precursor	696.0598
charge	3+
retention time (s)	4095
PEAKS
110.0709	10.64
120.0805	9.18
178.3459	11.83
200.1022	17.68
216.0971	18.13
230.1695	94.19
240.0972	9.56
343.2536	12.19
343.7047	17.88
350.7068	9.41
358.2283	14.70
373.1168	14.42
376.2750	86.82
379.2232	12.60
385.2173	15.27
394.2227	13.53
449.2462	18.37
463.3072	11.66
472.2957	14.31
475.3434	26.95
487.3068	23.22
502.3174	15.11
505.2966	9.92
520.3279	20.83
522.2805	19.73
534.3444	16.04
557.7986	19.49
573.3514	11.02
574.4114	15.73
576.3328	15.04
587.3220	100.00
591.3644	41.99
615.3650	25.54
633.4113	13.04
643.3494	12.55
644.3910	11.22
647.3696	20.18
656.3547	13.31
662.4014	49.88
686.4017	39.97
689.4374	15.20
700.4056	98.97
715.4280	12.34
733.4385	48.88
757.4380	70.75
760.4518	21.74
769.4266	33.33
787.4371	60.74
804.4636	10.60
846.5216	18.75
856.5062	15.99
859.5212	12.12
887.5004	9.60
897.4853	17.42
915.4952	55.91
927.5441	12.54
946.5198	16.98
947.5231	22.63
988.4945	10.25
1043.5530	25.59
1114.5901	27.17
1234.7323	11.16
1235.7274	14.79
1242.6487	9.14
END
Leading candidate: (+229.16)-VAGSAAAVAVNPC(+57.02)DVVK(+229.16) - secure, 98%
Mods: a TMT 6/10/11-plex tag on the N-terminus, carbamidomethylation on C13 and a TMT 6/10/11-plex tag on K17
Elemental formula: C85[13C]8H158N22[15N]2O27S
Monoisotopic mass: 2085.1658 Da
Error: -3.9 ppm
Cleavages seen: 10 of 16
Measured neutral mass: 2085.158 Da
Cleavage: one end was not made by the enzyme
Residues the ladder does not order: V1-A5, V10-N11, P12-C13
Fragment annotation:
- internal AGS, 216.10
- intact tag, 230.17
- internal PC(+57.02)D, 373.12
- y1+, 376.28
- y2+, 475.34
- y3+, 574.41
- b5+, 615.37
- b6+, 686.40
- y4+, 689.44
- b7+, 757.44
- b8+, 856.51
- b9+, 927.54
- y6+, 946.52

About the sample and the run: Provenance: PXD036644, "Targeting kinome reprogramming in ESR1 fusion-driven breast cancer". Species in the dataset: Homo sapiens and Mus musculus. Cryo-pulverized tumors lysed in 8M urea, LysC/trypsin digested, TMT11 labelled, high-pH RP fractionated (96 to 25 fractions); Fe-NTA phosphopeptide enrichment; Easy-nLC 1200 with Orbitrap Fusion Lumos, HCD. Recorded for this sample: material: patient-derived xenograft tumor; clinical group: ER-positive breast cancer; fraction: 04. The protease here was trypsin. Ions fragmented via HCD.